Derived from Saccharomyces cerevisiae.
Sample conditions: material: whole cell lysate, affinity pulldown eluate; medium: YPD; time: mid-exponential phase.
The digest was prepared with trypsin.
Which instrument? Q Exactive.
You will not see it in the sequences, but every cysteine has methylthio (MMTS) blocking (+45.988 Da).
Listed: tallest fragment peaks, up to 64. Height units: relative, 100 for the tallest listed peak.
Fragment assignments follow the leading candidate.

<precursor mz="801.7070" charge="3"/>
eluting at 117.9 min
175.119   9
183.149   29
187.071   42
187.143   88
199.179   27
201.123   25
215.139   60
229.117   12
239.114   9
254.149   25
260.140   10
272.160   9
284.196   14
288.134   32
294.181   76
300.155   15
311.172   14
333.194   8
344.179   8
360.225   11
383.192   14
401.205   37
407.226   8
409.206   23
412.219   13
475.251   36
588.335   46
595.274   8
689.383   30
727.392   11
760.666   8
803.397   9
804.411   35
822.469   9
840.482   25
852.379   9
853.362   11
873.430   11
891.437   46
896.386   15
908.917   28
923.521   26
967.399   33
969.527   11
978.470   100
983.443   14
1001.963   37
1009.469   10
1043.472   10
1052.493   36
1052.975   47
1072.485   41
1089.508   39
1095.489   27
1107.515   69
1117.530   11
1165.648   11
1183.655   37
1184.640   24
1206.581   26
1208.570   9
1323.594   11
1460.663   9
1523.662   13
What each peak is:
ion	m/z
y2	294.181
y3	409.206
y5	595.274
y7	853.362
y8	967.399
y9	1095.489
y10	1208.570
y11	1323.594
y12	1460.663
y14^2	852.379
y15^2	908.917
y16^2	1001.963
y17^2	1052.493
b2	187.071
b3	300.155
b4	401.205
y17-H2O^2	1043.472
b4-H2O	383.192
a3	272.160
Sequences that fit:
  DAITWLNEHDIKNEEGEDFK (99%)
Calculated mass: 2402.1026 Da; Mass error: -1.4 ppm; Share of listed intensity explained: 28%; Backbone bonds with an ion: 14 of 19; Protein match: Asparagine--tRNA ligase, cytoplasmic (DED81, P38707); Taxon: Saccharomyces cerevisiae